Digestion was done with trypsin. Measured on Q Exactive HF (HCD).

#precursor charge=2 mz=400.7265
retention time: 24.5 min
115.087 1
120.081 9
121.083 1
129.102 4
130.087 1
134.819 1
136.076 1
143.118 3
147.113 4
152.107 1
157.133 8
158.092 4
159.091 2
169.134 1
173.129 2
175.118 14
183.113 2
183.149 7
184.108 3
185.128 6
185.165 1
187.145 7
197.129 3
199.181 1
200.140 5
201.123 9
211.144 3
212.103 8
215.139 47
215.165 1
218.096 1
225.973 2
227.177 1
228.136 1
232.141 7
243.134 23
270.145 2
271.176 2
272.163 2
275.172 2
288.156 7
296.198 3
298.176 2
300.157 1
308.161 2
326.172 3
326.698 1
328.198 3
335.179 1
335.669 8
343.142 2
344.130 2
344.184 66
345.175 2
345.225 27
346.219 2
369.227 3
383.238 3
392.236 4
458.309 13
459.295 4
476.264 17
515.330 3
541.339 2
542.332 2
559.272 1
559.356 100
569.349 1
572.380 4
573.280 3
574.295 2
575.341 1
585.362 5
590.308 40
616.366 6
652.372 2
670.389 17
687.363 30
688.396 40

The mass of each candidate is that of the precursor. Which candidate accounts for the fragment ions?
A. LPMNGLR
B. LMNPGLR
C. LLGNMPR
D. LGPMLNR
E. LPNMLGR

Answer: E

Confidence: 99%
Peak assignments: 344.184 = y6²⁺, 590.308 = y5, 687.363 = y6, 345.225 = y3, 476.264 = y4, 175.118 = y1, 335.669 = y6-NH3²⁺, 232.141 = y2, 183.149 = a2, 158.092 = y1-NH3, 328.198 = y3-NH3, 211.144 = b2, 573.280 = y5-NH3, 308.161 = b3-NH3, 343.142 = int PNM